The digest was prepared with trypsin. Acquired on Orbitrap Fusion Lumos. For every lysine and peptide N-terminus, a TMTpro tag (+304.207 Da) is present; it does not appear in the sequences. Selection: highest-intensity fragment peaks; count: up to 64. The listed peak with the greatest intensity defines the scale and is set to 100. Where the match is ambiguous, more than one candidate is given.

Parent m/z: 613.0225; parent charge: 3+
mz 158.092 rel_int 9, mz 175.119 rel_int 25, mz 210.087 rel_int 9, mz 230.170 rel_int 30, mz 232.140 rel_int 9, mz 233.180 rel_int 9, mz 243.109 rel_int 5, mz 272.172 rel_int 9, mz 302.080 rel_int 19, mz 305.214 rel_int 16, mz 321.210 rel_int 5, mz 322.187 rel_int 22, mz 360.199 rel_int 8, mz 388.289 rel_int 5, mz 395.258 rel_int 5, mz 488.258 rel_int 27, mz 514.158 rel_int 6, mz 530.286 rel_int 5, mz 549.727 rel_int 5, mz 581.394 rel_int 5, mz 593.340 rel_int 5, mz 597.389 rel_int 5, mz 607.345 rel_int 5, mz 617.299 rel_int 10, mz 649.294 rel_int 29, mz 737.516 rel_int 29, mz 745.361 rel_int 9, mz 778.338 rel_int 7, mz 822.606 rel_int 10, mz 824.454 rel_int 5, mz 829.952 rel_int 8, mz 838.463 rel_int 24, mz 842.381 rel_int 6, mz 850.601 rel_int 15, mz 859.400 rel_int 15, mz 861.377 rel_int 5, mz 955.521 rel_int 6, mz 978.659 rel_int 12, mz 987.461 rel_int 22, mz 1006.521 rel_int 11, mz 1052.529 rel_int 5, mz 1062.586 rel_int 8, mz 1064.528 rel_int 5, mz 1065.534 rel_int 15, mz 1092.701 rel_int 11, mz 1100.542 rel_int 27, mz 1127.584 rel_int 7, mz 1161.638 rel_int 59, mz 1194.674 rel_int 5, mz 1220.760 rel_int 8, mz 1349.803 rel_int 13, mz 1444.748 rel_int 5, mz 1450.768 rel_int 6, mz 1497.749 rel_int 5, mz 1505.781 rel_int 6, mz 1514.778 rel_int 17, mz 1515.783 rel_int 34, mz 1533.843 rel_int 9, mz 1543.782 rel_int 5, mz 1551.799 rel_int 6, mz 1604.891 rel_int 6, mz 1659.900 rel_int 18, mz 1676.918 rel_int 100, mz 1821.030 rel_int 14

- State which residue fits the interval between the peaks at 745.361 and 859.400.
  The residue mass of asparagine (N) is 114.043, which matches the gap of 114.039.

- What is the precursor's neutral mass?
  1836.046 Da, which is the difference m/z − 1.00728 multiplied by 3.

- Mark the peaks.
  175.12 (y1+ +R); 232.14 (y2+ +G); 360.20 (y3+ +Q); 488.26 (y4+ +Q); 617.30 (y5+ +E); 745.36 (y6+ +Q); 859.40 (y7+ +N); 987.46 (y8+ +Q); 1100.54 (y9+ +I); 737.52 (b1+ +K); 850.60 (b2+ +I); 978.66 (b3+ +Q); 1092.70 (b4+ +N); 1220.76 (b5+ +Q); 1349.80 (b6+ +E); 158.09 (y1-NH3+); 842.38 (y7-NH3+); 822.61 (a2+); 607.35 (precursor-NH3+++); 305.21 (intact tag)

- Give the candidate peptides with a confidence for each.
  KIQNQEQQGR - 0.99

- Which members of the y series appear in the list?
  y1, y2, y3, y4, y5, y6, y7, y8 and y9.

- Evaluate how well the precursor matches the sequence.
  That is an error of -0.3 ppm, since the calculated m/z is 613.0227.